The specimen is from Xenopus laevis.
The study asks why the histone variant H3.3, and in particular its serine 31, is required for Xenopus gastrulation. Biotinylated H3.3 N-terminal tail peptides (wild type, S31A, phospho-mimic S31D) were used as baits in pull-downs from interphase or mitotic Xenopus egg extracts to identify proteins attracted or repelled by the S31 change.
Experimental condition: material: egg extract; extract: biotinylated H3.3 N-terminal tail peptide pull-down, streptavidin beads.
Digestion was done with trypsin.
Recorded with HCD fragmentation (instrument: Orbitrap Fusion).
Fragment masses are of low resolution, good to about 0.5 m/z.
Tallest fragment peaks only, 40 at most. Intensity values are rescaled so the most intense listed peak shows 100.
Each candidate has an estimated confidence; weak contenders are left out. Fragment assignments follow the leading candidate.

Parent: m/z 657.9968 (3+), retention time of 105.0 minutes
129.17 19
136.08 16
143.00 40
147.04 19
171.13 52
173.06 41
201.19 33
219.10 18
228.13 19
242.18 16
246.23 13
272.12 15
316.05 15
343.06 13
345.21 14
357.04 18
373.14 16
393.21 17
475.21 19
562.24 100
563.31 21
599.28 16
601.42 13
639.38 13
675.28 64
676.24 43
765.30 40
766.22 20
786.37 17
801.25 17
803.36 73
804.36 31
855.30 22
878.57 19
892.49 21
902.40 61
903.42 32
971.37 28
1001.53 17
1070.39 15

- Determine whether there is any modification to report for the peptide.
  No, none.

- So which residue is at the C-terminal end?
  Arginine (R).

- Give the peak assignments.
  475.21 -> y3 +WNR, 562.24 -> y4 +S, 675.28 -> y5 +I, 803.36 -> y6 +Q, 902.40 -> y7 +V, 1001.53 -> y8 +V, 801.25 -> y13++, 171.13 -> b2 +GL, 242.18 -> b3 +A, 599.28 -> b6 +EDI, 971.37 -> b9 +ENE, 1070.39 -> b10 +V, 272.12 -> y2-NH3, 786.37 -> y6-NH3, 892.49 -> y15-H2O++, 143.00 -> a2, 563.31 -> y4 iso1, 804.36 -> y6 iso1, 903.42 -> y7 iso1

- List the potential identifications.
  GLAEDIENEVVQISWNR
Reliability: 99%